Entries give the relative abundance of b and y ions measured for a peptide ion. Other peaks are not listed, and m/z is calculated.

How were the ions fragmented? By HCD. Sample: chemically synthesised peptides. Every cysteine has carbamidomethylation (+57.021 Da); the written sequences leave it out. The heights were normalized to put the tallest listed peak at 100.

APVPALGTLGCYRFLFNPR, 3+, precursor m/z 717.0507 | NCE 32
169.097 56 b2+
175.119 2 y1+
268.166 15 b3+
272.172 2 y2+
365.218 2 b4+
386.215 1 y3+
436.255 1 b5+
533.283 1 y4+
549.340 1 b6+
636.819 1 y9++
646.367 1 y5+
665.330 4 y10++
721.872 3 y11++
772.396 4 y12++
793.436 1 y6+
800.906 24 y13++
857.448 19 y14++
892.967 15 y15++
941.493 100 y16++
949.537 1 y7+
991.027 11 y17++
1039.554 1 y18++

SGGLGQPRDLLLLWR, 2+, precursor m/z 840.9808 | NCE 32
175.119 100 y1+
202.082 4 b3+
315.166 15 b4+
361.198 8 y2+
372.188 6 b5+
474.282 8 y3+
500.246 8 b6+
547.801 16 b11++
587.366 6 y4+
591.361 5 y9++
813.535 37 y6+
868.427 43 b9+
928.561 14 y7+
1094.595 17 b11+
1207.679 27 b12+
1320.763 43 b13+
1479.879 5 y12+
1506.843 21 b14+

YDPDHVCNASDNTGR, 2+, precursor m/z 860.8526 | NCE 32
175.119 5 y1+
279.098 5 b2+
447.231 11 y4+
615.768 36 y11++
628.236 10 b5+
649.290 7 y6+
673.281 6 y12++
720.327 7 y7+
721.807 100 y13++
727.305 10 b6+
779.321 10 y14++
834.370 10 y8+
994.401 50 y9+
1093.469 24 y10+
1230.528 8 y11+

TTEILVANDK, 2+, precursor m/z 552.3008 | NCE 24
147.113 2 y1+
203.103 54 b2+
262.140 3 y2+
273.648 1 y5++
330.190 2 y6++
332.145 41 b3+
376.183 13 y3+
386.732 1 y7++
445.229 28 b4+
447.220 47 y4+
451.253 4 y8++
501.777 6 y9++
546.288 66 y5+
558.313 13 b5+
657.382 6 b6+
659.372 99 y6+
728.419 2 b7+
772.456 60 y7+
901.499 100 y8+
1002.547 6 y9+

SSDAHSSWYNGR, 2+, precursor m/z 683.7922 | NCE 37
175.119 33 y1+
232.140 9 y2+
290.098 21 b3+
498.194 10 b5+
503.728 12 y8++
509.247 14 y4+
695.326 11 y5+
782.358 43 y6+
869.390 100 y7+
1006.449 22 y8+

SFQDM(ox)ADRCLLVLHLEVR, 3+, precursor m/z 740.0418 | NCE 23
175.119 79 y1+
235.108 11 b2+
274.187 80 y2+
327.190 22 y5++
383.732 29 y6++
403.230 12 y3+
433.266 28 y7++
516.314 31 y4+
564.216 11 b9++
620.758 49 b10++
653.373 100 y5+
677.300 67 b11++
726.834 48 b12++
761.930 8 y12++
766.457 63 y6+
851.906 35 b14++
865.525 44 y7+
908.448 20 b15++
928.479 26 y15++
972.969 75 b16++
992.509 43 y16++
1022.503 27 b17++
1452.661 8 b12+

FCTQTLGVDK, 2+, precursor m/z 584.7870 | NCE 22
147.113 3 y1+
262.140 13 y2+
308.106 55 b2+
361.208 2 y3+
409.154 6 b3+
418.230 14 y4+
431.237 1 y8++
511.253 19 y9++
531.314 7 y5+
537.213 4 b4+
632.361 13 y6+
638.260 3 b5+
751.344 3 b6+
760.420 14 y7+
808.366 1 b7+
861.468 100 y8+
907.434 4 b8+
1021.498 8 y9+
1022.461 3 b9+